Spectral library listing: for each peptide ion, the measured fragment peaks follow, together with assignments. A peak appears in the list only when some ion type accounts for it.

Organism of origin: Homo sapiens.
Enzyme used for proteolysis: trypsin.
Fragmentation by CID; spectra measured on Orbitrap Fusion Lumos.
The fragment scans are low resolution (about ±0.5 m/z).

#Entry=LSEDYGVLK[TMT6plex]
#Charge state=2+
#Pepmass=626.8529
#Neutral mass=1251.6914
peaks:
> 376.27	58% y1
> 377.25	4% y1 iso1
> 445.12	7% b4
> 489.32	100% y2
> 490.24	14% y2 iso1
> 570.23	3% y8++
> 580.26	4% a5
> 588.37	12% y3
> 590.28	9% b5-H2O
> 608.23	14% b5
> 617.96	16% precursor-H2O++
> 645.46	43% y4
> 646.47	6% y4 iso1
> 665.31	4% b6
> 746.30	20% b7-H2O
> 747.28	7% b7-H2O iso1
> 764.27	39% b7
> 765.24	10% b7 iso1
> 808.48	11% y5
> 809.34	3% y5 iso1
> 859.42	9% b8-H2O
> 877.41	23% b8
> 878.43	8% b8 iso1
> 923.54	5% y6
Reliability: firm

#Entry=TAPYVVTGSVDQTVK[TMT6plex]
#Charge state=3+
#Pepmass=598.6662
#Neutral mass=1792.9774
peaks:
> 376.29	100% y1
> 377.28	10% y1 iso1
> 410.28	5% y5++
> 475.34	27% y2
> 522.90	13% y8-H2O++
> 532.33	16% b5
> 573.56	12% y9-H2O++
> 576.46	16% y3
> 582.34	39% y9++
> 631.51	49% b6
> 632.39	9% b6 iso1
> 651.44	14% b13-H2O++
> 660.33	20% b13++
> 687.47	5% y4-NH3
> 701.02	87% b14-H2O++
> 709.98	57% b14++
> 732.39	10% b7
> 811.60	13% y13++
Reliability: firm

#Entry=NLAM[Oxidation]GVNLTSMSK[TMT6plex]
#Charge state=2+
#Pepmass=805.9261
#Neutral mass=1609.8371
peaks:
> 376.23	31% y1
> 463.23	52% y2
> 585.23	14% b6-NH3
> 594.29	34% y3
> 602.26	45% b6
> 603.32	12% b6 iso1
> 656.86	29% y10++
> 681.35	55% y4
> 692.42	60% y11++
> 782.44	81% y5
> 783.54	20% y5 iso1
> 797.07	24% precursor-H2O++
> 829.42	26% b8
> 895.45	28% y6
> 930.63	30% b9
> 1009.59	100% y7
> 1010.52	29% y7 iso1
> 1148.56	13% b11
> 1165.65	38% y9
> 1235.59	13% b12
> 1312.72	21% y10
Reliability: firm